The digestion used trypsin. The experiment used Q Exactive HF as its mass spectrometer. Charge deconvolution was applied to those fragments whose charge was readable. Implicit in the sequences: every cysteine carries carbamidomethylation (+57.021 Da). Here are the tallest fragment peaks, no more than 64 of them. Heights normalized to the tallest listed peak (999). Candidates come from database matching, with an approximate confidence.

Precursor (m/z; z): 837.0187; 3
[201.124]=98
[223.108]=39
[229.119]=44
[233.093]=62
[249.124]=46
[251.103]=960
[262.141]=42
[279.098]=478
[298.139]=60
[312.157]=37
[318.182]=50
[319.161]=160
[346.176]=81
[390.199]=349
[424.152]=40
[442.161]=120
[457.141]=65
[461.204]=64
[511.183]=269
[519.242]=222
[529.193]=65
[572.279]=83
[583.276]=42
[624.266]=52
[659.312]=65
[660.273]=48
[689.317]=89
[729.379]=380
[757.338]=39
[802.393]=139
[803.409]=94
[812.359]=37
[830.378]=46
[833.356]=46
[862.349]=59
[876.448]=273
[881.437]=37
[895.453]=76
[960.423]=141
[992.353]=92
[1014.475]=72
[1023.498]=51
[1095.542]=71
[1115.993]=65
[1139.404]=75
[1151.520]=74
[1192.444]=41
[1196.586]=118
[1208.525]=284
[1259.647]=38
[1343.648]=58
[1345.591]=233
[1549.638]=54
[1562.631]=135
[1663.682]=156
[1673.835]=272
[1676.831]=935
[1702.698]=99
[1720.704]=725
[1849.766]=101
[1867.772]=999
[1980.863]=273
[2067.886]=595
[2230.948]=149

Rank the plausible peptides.
DYYSLFGTGCHGCDFPIEAGDK, 0.99

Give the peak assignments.
201.124 (internal SL), 251.103 (a2), 262.141 (y2), 279.098 (b2), 318.182 (internal LFG), 319.161 (y3), 390.199 (y4), 424.152 (b3-H2O), 442.161 (b3), 511.183 (b4-H2O), 519.242 (y5), 529.193 (b4), 583.276 (internal PIEAGD), 624.266 (b5-H2O), 729.379 (y7), 876.448 (y8), 1115.993 (y20 2+), 1208.525 (y11), 1345.591 (y12), 1562.631 (y14), 1663.682 (y15), 1702.698 (y16-H2O), 1720.704 (y16), 1849.766 (y17-H2O), 1867.772 (y17), 1980.863 (y18), 2067.886 (y19), 2230.948 (y20)

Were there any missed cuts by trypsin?
None present.

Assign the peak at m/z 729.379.
At m/z 729.379 the ion is y7, which denotes the last 7 residues (PIEAGDK), charge 1+.

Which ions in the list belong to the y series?
y2, y3, y4, y5, y7, y8, y11, y12, y14, y15, y16, y17, y18, y19 and y20.

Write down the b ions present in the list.
b2, b3 and b4.